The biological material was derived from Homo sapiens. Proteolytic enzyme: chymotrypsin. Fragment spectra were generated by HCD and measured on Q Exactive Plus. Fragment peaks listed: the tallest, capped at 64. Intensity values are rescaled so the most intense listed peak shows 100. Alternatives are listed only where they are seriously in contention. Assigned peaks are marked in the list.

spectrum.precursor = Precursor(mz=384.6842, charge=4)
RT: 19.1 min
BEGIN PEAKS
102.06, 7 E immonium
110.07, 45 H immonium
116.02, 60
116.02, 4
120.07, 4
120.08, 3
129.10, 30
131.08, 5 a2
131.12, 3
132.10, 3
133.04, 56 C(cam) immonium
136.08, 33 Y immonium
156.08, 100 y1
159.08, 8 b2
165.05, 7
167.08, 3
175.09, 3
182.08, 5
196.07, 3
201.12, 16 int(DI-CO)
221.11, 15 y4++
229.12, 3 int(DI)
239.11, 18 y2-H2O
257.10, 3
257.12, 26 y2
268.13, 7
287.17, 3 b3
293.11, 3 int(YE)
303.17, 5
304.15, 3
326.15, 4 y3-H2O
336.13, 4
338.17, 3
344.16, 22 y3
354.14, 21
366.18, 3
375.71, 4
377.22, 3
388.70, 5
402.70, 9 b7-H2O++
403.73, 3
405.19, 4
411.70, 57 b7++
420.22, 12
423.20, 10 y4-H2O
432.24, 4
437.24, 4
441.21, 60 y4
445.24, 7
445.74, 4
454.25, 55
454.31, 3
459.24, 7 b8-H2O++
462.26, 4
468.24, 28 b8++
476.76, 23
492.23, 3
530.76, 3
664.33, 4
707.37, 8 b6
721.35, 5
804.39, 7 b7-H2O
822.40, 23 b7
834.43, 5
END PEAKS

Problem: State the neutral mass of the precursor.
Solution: It comes to 1534.708 Da, via (m/z − 1.00728) × 4.

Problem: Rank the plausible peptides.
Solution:
#1 TGKKYEDIC(cam)PSTH (prob. 0.99)

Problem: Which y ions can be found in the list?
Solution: y1, y2, y3 and y4.

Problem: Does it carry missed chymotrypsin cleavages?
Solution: Yes, 1: after Y5.